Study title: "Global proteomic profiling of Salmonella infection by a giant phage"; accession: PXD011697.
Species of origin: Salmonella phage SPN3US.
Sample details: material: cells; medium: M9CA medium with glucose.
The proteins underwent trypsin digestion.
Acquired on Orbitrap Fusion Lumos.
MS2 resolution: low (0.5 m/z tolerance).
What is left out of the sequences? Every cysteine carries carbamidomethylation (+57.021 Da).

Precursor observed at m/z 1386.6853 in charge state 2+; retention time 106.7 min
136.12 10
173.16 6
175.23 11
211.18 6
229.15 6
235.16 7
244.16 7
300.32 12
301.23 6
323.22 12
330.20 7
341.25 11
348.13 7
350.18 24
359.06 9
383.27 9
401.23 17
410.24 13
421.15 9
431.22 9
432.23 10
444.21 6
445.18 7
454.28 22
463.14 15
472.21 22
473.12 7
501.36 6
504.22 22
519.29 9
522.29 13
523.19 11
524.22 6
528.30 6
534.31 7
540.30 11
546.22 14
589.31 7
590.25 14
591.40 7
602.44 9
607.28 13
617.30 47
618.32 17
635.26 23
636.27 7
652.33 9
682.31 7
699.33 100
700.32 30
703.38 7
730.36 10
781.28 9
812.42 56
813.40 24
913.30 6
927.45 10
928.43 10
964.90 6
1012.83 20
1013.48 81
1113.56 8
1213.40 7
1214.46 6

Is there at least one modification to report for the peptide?
None to report.

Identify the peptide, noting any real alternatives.
ATIDAYIPPQSLEEMWDIPGLQER [99%]

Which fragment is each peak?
{"175.23": "y1", "432.23": "y3", "602.44": "y5", "699.33": "y6", "812.42": "y7", "927.45": "y8", "1113.56": "y9", "1013.48": "y17²⁺", "173.16": "b2", "401.23": "b4", "472.21": "b5", "635.26": "b6", "528.30": "y4-NH3", "682.31": "y6-NH3", "383.27": "b4-H2O", "454.28": "b5-H2O", "617.30": "b6-H2O", "730.36": "b7-H2O", "444.21": "a5", "607.28": "a6", "136.12": "imm. Y", "473.12": "b5 iso1", "618.32": "b6-H2O iso1", "636.27": "b6 iso1", "700.32": "y6 iso1", "813.40": "y7 iso1"}

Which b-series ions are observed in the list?
b2, b4, b5 and b6.

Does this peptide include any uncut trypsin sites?
No missed cleavages.

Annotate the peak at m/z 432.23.
The signal at m/z 432.23 is annotated y3: the last 3 residues (QER), charge 1+.

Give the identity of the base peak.
The identity of the m/z 699.33 peak is y6: the last 6 residues (PGLQER), charge 1+.